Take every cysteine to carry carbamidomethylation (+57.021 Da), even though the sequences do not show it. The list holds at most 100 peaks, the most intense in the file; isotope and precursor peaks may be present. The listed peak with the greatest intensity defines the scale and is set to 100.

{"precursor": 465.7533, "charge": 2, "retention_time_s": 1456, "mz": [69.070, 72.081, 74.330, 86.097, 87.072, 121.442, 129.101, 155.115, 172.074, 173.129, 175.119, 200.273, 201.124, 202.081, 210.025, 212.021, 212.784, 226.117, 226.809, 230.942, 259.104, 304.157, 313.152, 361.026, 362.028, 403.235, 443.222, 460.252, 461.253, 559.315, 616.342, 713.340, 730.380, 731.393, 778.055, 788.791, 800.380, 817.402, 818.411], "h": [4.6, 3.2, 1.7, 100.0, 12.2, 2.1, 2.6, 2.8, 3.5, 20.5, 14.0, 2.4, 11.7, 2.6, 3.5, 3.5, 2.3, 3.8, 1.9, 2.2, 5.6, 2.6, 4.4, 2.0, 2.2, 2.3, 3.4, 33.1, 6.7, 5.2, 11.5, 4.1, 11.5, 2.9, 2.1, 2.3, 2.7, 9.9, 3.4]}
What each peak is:
72.081 V immonium
86.097 L/I immonium
172.074 int(NG)
173.129 a2
175.119 y1
201.124 b2
202.081 int(SN)
259.104 int(SNG)
304.157 y2
403.235 y3
443.222 y4-NH3
460.252 y4
461.253 y4 13C
559.315 y5
616.342 y6
730.380 y7
800.380 y8-NH3
817.402 y8
818.411 y8 13C
Candidate peptides:
  ISNGVGVER 99%
PTMs: none; Monoisotopic mass: 929.4930 Da; Precursor mass error: -1.1 ppm; Intensity explained: 79%; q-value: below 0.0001; From protein: Large ribosomal subunit protein bL19 (rplS, Q97QC6); Position in protein: 64-72; Neutral mass: 929.492 Da

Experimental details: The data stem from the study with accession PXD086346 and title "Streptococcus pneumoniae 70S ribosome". Sample: Streptococcus pneumoniae TIGR4. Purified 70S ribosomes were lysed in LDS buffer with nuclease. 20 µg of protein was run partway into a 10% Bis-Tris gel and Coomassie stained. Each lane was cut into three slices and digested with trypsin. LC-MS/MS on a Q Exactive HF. Experimental condition: strain: TIGR4; material: purified 70S ribosome; genotype: wild type; extract: in-gel trypsin digest, three gel slices. Digestion protease: trypsin. Recorded on Q Exactive HF.